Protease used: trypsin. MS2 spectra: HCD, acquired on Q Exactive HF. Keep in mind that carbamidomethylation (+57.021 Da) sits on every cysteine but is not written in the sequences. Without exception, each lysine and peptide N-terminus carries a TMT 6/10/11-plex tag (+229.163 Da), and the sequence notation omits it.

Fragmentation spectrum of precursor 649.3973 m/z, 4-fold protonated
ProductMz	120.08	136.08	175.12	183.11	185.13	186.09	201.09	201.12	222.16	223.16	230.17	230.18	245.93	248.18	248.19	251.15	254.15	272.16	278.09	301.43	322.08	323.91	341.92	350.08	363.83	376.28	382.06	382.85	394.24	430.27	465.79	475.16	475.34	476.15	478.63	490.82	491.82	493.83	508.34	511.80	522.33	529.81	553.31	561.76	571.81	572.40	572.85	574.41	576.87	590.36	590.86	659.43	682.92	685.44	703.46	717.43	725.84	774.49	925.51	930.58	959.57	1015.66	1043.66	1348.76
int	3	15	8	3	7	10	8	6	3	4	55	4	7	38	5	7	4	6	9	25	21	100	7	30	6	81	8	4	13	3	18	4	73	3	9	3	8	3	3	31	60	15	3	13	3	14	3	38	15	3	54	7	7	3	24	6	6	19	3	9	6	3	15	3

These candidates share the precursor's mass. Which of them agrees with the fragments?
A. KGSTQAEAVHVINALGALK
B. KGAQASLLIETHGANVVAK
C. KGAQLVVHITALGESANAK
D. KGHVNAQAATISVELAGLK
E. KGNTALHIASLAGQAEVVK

Option E. b and y ions matched to peaks: 1 for A, 1 for B, 1 for C, 2 for D and 14 for E.

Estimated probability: 99%
Fragment annotation: 376.28 (y1), 475.34 (y2), 522.33 (b6++), 230.17 (tag ion), 590.86 (b7++), 574.41 (y3), 703.46 (y4), 774.49 (y5), 465.79 (b5++), 1043.66 (b6), 394.24 (b7+++), 186.09 (int. GQ), 930.58 (b5), 201.09 (int. AE), 682.92 (b9++), 185.13 (int. AL), 251.15 (int. LH), 201.12 (int. SL), 272.16 (int. IAS), 717.43 (b10-H2O++), 959.57 (y7), 254.15 (int. IAS-H2O), 223.16 (int. LH-CO), 1015.66 (a6), 183.11 (int. SL-H2O), 685.44 (y4-H2O), 430.27 (b4++)